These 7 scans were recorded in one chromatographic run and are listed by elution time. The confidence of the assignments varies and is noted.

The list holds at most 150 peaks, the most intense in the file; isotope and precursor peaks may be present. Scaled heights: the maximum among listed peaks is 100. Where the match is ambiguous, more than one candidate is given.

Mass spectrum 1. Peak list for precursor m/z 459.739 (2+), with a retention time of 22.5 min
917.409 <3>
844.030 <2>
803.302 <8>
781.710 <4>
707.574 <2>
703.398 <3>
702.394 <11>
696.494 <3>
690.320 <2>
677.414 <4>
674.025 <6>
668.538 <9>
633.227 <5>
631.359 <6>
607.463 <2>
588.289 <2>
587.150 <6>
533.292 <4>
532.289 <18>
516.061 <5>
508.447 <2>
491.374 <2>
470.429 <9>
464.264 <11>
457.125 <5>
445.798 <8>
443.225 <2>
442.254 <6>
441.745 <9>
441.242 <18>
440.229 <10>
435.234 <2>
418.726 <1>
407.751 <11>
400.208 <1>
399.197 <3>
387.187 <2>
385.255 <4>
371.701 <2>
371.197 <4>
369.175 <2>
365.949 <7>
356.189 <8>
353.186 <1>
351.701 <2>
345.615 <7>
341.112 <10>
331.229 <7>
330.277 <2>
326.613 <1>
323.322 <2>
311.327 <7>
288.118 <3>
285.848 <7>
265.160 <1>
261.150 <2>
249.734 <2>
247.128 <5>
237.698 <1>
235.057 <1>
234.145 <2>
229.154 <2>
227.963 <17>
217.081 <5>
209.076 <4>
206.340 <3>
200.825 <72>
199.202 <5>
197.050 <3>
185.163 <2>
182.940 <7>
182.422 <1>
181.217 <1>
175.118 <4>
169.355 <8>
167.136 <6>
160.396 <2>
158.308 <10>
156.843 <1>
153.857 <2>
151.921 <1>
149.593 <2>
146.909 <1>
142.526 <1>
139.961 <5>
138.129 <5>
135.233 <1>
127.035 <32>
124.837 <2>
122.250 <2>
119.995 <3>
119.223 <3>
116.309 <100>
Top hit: TDAVM[+15.9949]RPL
Confidence in the match: likely
Neutral mass: 917.463 Da
Annotation: 229.154 y2 | 385.255 y3 | 532.289 y4 | 631.359 y5 | 702.394 y6 | 351.701 y6^2 | 217.081 b2 | 288.118 b3 | 387.187 b4 | 690.320 b6 | 400.208 y7-18^2 | 369.175 b4-18 | 533.292 y4 isotope | 703.398 y6 isotope

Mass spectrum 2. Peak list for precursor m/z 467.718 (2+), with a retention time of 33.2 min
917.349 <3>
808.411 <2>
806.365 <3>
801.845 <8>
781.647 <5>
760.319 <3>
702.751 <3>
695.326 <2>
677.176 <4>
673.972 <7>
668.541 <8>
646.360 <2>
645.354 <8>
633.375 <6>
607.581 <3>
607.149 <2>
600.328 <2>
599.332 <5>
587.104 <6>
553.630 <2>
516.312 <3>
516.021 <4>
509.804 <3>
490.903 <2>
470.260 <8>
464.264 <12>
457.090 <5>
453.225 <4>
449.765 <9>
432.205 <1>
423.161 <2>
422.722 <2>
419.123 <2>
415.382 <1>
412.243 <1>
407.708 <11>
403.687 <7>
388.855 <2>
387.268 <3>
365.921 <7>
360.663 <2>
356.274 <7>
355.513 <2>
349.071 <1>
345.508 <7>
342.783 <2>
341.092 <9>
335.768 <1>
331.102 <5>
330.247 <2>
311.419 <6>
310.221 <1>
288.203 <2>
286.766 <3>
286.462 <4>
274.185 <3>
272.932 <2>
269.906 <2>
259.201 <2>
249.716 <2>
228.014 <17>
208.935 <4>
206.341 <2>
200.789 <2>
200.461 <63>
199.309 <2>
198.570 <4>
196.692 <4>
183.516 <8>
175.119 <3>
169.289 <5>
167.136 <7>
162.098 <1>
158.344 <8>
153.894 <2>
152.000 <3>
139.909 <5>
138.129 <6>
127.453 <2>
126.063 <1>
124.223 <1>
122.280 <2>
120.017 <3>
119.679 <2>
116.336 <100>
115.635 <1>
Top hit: AGC[+58.0055]EELVR
Confidence in the match: probable
Neutral mass: 933.421 Da
Annotation: 175.119 y1 | 274.185 y2 | 387.268 y3 | 516.312 y4 | 645.354 y5 | 806.365 y6 | 403.687 y6^2 | 432.205 y7^2 | 419.123 b4 | 760.319 b7 | 646.360 y5 isotope

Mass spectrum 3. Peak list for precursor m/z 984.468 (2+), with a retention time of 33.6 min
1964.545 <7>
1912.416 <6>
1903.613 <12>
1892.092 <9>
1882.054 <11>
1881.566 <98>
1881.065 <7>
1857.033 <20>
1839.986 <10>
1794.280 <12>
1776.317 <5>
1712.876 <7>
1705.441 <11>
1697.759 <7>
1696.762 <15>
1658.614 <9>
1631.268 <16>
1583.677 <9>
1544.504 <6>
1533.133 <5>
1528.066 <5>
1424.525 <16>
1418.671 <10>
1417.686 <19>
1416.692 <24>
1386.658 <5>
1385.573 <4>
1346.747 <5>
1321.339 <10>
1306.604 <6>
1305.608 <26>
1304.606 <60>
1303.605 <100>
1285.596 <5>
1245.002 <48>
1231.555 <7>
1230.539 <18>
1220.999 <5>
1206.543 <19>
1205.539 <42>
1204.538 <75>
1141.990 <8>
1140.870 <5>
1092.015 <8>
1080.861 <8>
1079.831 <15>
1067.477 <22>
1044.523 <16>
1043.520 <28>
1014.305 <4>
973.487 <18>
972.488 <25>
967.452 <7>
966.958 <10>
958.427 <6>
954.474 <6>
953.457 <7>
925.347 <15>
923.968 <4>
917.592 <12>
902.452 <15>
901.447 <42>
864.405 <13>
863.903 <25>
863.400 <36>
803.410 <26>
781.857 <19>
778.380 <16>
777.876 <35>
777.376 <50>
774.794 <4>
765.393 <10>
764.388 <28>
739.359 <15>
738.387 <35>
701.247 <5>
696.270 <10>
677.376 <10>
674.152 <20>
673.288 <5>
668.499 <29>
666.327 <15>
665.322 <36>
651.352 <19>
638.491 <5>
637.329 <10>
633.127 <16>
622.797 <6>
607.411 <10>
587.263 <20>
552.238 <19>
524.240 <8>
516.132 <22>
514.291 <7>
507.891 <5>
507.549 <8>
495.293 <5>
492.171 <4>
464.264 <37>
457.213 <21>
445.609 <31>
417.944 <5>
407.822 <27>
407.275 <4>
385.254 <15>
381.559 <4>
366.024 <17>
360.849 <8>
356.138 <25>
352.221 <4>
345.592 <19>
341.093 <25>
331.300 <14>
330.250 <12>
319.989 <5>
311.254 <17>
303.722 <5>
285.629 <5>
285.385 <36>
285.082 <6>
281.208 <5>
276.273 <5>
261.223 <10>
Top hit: IEGDHIVC[+58.0055]AAYSHELPR
Confidence in the match: probable
Neutral mass: 1966.921 Da
Annotation: 385.254 y3 | 514.291 y4 | 651.352 y5 | 738.387 y6 | 901.447 y7 | 972.488 y8 | 1043.520 y9 | 1204.538 y10 | 1303.605 y11 | 1416.692 y12 | 777.376 y13^2 | 863.400 y15^2 | 552.238 b5 | 665.322 b6 | 764.388 b7 | 1067.477 b10 | 1230.539 b11 | 1583.677 b14 | 1696.762 b15 | 954.474 y8-18 | 1285.596 y11-18 | 524.240 a5 | 637.329 a6 | 666.327 b6 isotope | 765.393 b7 isotope | 777.876 y13^2 isotope | 778.380 y13^2 2nd isotope | 863.903 y15^2 isotope | 864.405 y15^2 2nd isotope | 902.452 y7 isotope | 973.487 y8 isotope | 1044.523 y9 isotope | 1205.539 y10 isotope | 1206.543 y10 2nd isotope | 1304.606 y11 isotope | 1305.608 y11 2nd isotope | 1306.604 y11 3rd isotope | 1417.686 y12 isotope | 1697.759 b15 isotope

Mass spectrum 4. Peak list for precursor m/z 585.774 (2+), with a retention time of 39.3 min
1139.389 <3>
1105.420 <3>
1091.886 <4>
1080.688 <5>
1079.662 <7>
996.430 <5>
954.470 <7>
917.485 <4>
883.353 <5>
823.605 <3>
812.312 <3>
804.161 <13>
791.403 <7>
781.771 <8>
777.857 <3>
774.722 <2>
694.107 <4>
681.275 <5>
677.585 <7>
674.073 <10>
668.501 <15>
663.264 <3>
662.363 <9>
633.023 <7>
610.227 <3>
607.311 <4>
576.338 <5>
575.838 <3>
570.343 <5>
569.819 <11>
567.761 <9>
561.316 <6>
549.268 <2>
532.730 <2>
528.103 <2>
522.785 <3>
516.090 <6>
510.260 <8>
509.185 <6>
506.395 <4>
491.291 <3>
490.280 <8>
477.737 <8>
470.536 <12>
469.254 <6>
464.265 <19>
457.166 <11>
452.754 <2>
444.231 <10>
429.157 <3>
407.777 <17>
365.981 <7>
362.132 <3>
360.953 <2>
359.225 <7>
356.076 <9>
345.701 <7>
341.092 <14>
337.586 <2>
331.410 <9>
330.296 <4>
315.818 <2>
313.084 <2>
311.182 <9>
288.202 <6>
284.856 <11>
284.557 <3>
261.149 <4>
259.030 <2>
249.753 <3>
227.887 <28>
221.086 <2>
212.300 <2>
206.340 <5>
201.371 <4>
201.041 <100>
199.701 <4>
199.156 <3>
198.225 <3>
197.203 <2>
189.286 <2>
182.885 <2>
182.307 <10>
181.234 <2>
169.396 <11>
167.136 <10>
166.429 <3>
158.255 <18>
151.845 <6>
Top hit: N[+0.9840]TYETAMAIR
Confidence in the match: probable
Theoretical neutral mass: 1169.5387 Da
Matched intensity: 13%
Neutral mass: 1169.533 Da
Annotation: 288.202 y2 | 490.280 y4 | 561.316 y5 | 662.363 y6 | 791.403 y7 | 954.470 y8 | 477.737 y8^2 | 509.185 b4 | 610.227 b5 | 681.275 b6 | 812.312 b7 | 883.353 b8 | 996.430 b9 | 362.132 b3-18 | 663.264 b6-18

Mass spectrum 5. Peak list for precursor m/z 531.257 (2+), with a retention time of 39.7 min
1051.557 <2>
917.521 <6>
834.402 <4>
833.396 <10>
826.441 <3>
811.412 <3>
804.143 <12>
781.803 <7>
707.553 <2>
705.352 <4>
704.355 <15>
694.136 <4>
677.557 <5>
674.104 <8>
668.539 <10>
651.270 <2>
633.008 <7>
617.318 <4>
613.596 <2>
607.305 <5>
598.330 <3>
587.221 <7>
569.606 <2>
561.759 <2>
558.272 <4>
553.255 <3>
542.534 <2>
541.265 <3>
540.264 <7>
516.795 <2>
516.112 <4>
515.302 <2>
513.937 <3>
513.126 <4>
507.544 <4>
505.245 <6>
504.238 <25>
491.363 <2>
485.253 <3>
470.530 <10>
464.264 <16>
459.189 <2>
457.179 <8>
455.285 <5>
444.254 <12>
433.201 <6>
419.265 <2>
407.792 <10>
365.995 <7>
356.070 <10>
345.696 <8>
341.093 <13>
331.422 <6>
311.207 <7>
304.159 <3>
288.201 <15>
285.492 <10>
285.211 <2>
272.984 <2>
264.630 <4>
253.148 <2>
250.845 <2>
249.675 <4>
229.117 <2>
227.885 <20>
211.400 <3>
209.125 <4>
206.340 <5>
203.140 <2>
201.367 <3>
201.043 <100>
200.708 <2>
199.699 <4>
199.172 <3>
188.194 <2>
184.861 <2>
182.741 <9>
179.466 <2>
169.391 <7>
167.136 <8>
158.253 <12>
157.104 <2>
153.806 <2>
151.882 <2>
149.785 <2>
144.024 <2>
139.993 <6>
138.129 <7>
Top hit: N[+0.9840]LQ[+0.9840]SIAEER
Confidence in the match: probable
Theoretical neutral mass: 1060.5037 Da
Matched intensity: 16%
Neutral mass: 1060.499 Da
Annotation: 304.159 y2 | 433.201 y3 | 504.238 y4 | 617.318 y5 | 704.355 y6 | 833.396 y7 | 229.117 b2 | 558.272 b5 | 540.264 b5-18 | 505.245 y4 isotope | 541.265 b5-18 isotope | 705.352 y6 isotope | 834.402 y7 isotope

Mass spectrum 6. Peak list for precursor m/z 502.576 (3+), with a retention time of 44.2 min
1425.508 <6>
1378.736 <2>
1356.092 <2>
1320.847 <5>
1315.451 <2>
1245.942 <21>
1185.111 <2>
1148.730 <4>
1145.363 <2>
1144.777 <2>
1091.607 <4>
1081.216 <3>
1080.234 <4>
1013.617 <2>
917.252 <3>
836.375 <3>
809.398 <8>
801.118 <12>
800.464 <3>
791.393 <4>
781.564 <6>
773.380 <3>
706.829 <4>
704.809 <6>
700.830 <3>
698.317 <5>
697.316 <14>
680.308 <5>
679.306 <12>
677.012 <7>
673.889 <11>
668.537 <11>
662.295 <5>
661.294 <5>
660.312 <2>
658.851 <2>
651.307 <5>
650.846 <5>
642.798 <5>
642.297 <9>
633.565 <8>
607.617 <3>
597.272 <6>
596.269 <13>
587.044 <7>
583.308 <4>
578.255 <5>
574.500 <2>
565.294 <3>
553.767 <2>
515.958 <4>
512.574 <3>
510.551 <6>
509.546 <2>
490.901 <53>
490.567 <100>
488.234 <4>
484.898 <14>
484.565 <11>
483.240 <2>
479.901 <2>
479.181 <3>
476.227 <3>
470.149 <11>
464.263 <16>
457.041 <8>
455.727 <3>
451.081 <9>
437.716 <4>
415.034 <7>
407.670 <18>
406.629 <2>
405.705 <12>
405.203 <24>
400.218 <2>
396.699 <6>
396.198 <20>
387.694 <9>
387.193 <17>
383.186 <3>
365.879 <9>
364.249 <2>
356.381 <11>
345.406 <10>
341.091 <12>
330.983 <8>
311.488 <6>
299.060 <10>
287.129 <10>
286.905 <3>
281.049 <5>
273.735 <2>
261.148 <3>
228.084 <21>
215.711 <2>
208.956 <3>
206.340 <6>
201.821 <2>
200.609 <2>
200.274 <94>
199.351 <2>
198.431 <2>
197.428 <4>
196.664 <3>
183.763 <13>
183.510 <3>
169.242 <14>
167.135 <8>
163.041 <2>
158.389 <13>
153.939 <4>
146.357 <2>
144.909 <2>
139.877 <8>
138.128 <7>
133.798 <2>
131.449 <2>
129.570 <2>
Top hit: VSFDFTPQ[+0.9840]FSTTK
Confidence in the match: possible
Neutral mass: 1504.706 Da
Annotation: 583.308 y5 | 809.398 y7 | 405.203 y7^2 | 455.727 y8^2 | 660.312 y11^2 | 596.269 b5 | 697.316 b6 | 565.294 y5-18 | 791.393 y7-18 | 396.198 y7-18^2 | 651.307 y11-18^2 | 578.255 b5-18 | 679.306 b6-18 | 396.699 y7-18^2 isotope | 405.705 y7^2 isotope | 597.272 b5 isotope | 680.308 b6-18 isotope | 698.317 b6 isotope

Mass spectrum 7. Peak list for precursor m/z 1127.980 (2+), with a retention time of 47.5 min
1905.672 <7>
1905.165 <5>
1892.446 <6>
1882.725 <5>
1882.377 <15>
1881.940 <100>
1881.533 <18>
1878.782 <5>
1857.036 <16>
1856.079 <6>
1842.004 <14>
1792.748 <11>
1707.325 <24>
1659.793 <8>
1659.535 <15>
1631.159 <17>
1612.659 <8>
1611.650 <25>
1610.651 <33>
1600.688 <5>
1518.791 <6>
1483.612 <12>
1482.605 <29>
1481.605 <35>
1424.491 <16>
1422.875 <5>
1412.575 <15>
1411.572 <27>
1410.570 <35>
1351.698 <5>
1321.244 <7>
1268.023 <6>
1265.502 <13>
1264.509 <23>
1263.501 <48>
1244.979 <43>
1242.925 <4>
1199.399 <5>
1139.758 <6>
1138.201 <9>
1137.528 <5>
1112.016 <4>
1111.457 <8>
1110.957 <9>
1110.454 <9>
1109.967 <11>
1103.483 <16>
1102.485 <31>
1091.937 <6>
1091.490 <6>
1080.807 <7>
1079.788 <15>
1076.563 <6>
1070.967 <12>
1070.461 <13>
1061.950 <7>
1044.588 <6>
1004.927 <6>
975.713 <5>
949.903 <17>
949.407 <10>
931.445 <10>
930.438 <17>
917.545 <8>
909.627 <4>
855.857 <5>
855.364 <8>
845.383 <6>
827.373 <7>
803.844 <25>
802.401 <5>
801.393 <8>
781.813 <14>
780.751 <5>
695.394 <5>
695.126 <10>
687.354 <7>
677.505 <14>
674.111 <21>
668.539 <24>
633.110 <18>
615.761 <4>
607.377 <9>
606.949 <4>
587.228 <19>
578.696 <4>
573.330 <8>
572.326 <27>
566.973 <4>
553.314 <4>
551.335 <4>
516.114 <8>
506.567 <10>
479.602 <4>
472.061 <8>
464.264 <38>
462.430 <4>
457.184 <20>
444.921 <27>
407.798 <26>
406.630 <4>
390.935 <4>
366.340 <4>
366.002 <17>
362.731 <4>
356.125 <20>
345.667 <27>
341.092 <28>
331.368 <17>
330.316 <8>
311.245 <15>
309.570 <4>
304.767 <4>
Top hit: DLESTVEAFC[+58.0055]GDENDHFLR
Confidence in the match: probable
Neutral mass: 2253.945 Da
Annotation: 572.326 y4 | 687.354 y5 | 801.393 y6 | 930.438 y7 | 1102.485 y9 | 1263.501 y10 | 1410.570 y11 | 1481.605 y12 | 1610.651 y13 | 855.364 y14^2 | 949.407 y16^2 | 1070.461 y18^2 | 845.383 b8 | 1792.748 y15-18 | 1061.950 y18-17^2 | 827.373 b8-18 | 573.330 y4 isotope | 802.401 y6 isotope | 931.445 y7 isotope | 949.903 y16^2 isotope | 1070.967 y18^2 isotope | 1103.483 y9 isotope | 1264.509 y10 isotope | 1265.502 y10 2nd isotope | 1411.572 y11 isotope | 1412.575 y11 2nd isotope | 1482.605 y12 isotope | 1483.612 y12 2nd isotope | 1611.650 y13 isotope | 1612.659 y13 2nd isotope

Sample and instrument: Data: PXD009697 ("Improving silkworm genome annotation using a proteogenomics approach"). The analysed material came from Bombyx mori. The enzyme used for digestion was trypsin. Data acquired on LTQ Orbitrap.